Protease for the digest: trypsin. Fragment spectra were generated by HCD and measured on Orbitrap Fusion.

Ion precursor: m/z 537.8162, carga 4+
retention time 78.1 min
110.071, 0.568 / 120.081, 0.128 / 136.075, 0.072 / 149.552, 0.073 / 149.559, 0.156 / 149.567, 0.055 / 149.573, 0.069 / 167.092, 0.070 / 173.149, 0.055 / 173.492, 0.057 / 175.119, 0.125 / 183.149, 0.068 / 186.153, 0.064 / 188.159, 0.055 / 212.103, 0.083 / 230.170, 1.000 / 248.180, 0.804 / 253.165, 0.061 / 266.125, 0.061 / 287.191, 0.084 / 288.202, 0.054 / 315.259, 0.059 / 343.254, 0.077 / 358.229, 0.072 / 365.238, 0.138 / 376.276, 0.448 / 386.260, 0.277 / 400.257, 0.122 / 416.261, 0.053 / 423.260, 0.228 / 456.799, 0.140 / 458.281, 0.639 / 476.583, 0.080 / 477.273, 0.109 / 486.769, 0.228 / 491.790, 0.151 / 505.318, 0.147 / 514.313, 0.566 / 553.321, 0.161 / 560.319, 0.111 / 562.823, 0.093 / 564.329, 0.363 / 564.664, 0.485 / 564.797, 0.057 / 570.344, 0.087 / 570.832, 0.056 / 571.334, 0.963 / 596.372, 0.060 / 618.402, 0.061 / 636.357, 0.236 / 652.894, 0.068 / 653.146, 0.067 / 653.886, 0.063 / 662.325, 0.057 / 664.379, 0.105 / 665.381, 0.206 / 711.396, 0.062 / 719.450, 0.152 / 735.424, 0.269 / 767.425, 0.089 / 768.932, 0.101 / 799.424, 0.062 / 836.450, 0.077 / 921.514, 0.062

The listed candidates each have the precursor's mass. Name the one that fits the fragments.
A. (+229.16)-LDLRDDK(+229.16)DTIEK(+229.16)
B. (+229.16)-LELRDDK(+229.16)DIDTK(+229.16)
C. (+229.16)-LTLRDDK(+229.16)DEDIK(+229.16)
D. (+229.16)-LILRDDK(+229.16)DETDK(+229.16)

A, i.e. (+229.16)-LDLRDDK(+229.16)DTIEK(+229.16).

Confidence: confident
Fragment annotation: tag ion 230.170; y2++ 253.165; a1 315.259; b1 343.254; y1 376.276; b2 458.281; b8+++ 477.273; y2 505.318; y10+++ 564.329; y10+++ M+1 564.664; y6++ 596.372; y3 618.402; y7++ 653.886; y8++ 711.396; y4 719.450